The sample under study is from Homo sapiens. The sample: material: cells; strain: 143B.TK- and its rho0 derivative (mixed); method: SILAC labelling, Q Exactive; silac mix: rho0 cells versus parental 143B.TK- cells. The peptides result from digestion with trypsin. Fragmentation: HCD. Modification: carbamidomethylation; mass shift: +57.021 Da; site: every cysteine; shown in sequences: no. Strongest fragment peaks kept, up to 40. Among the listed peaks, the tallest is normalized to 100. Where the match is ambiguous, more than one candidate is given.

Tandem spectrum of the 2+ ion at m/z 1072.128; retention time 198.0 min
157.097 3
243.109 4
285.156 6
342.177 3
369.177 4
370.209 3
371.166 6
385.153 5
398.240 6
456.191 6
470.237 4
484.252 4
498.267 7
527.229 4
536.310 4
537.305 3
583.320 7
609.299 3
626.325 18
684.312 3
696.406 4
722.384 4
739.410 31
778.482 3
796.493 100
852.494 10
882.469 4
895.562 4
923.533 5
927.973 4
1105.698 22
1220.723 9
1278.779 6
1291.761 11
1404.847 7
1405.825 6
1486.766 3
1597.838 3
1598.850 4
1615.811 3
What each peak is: 796.493 = y7 | 895.562 = y8 +V | 1105.698 = y10 +PL | 1220.723 = y11 +D | 1291.761 = y12 +A | 1404.847 = y13 +L | 157.097 = b1 +[+43.0058]-L | 370.209 = b3 +VN | 498.267 = b4 +Q | 626.325 = b5 +Q | 739.410 = b6 +L | 852.494 = b7 +L | 923.533 = b8 +A | 778.482 = y7-H2O | 609.299 = b5-NH3 | 722.384 = b6-NH3 | 243.109 = int. NQ | 342.177 = int. VNQ | 371.166 = int. NQQ | 470.237 = int. VNQQ | 484.252 = int. NQQL | 537.305 = int. PPQLT
Proposed peptide: [+43.0058]-LVNQQLLADPLVPPQLTIK (99%)
Mods: carbamylation on the N-terminus; Formula: C98H167N25O28; Theoretical neutral mass: 2142.2412 Da; Source protein: NADH-ubiquinone oxidoreductase 75 kDa subunit, mitochondrial (NDUFS1, P28331); Residues: 674-692; Measured neutral mass: 2142.241 Da; Residues whose order the peaks leave open: V2-N3, P10-L11, P13-K19